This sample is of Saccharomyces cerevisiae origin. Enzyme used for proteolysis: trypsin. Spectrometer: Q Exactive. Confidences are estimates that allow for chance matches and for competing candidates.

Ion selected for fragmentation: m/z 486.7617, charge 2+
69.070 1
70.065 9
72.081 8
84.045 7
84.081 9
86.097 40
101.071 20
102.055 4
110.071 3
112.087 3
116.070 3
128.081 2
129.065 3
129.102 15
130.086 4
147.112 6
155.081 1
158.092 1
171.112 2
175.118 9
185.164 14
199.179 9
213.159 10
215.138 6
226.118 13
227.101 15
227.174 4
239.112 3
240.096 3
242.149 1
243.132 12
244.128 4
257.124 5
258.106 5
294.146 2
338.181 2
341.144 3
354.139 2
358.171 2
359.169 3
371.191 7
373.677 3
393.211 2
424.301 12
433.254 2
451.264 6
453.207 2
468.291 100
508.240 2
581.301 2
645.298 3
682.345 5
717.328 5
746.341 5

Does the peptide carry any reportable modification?
Yes, the peptide has oxidation on M7.

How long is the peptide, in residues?
It has 8 residues.

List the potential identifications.
ILTHDVM(ox)K
Posterior probability: 0.99

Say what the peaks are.
imm(V) = 72.08, imm(K-NH3) = 84.08, imm(L/I) = 86.10, imm(H) = 110.07, y1-H2O = 129.10, y1-NH3 = 130.09, y1 = 147.11, a2 = 199.18, b2 = 227.17, y2 = 294.15, internal THD = 354.14, y6^2 = 373.68, y3 = 393.21, internal THDV = 453.21, y4 = 508.24, y5-CH4SO = 581.30, y5 = 645.30, y6-CH4SO = 682.35, y6 = 746.34

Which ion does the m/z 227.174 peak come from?
m/z: 227.174 | Ion: b2 | Description: the first 2 residues (IL), charge 1+

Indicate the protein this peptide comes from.
Calcium-transporting ATPase 1 (PMR1, P13586), residues 806 to 813.

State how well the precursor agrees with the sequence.
The m/z calculates to 486.7628, so the error is -2.2 ppm.

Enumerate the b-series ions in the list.
b2.